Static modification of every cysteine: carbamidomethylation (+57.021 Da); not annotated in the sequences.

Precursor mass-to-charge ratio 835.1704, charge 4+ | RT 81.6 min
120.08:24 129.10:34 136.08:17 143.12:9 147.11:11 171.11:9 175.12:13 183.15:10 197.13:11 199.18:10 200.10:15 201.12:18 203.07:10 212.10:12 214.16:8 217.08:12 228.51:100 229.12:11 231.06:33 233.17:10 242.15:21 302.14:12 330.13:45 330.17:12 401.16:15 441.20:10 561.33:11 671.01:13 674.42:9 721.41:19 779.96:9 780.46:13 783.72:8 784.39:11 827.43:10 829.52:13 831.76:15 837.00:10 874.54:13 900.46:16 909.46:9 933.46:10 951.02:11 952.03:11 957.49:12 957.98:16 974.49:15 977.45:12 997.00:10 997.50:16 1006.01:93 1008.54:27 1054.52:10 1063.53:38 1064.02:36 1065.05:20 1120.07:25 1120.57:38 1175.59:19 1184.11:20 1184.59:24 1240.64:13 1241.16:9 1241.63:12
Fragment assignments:
- 120.08: imm. F
- 129.10: y1-18
- 143.12: int(VA-28)
- 147.11: y1
- 171.11: int(VA)
- 200.10: int(AQ)
- 201.12: int(SL)
- 203.07: a2
- 212.10: int(PN)
- 214.16: int(LQ-28)
- 217.08: int(TD)
- 229.12: int(DL)
- 231.06: b2
- 242.15: int(LQ)
- 302.14: a3
- 330.13: b3
- 401.16: b4
- 561.33: y5
- 671.01: y18^3
- 674.42: y6
- 827.43: y22^3
- 874.54: y8
- 900.46: y16^2
- 957.49: y17^2
- 957.98: y17^2 isotope
- 997.00: y18-18^2
- 997.50: y18-17^2
- 1006.01: y18^2
- 1054.52: y19-18^2
- 1063.53: y19^2
- 1120.07: y20^2
- 1120.57: y20^2 isotope
- 1175.59: y21-17^2
- 1184.11: y21^2
- 1240.64: y22^2
Proposed peptide: DDVAQTDLLQIDPNFGSKEDFDSLLQSAKK
Confidence: probable
PTMs: none; Chemical formula: C145H229N37O53; Calculated monoisotopic mass: 3336.6361 Da; Explained intensity: 58%; Bond coverage: 14 of 29; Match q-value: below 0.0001; Source protein: Amino acid transporter heavy chain SLC3A2 (SLC3A2, P08195); Protein positions: 270-299; Order not shown by the fragments: Q5-L8, F15-D22, S23-L24, Q26-K29

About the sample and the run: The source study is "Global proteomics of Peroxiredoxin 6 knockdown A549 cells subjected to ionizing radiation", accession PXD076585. The specimen is from Homo sapiens. Sample conditions: strain: A549; material: cells. The peptides result from digestion with trypsin. Note that the data were acquired on Orbitrap Exploris 480 with HCD fragmentation.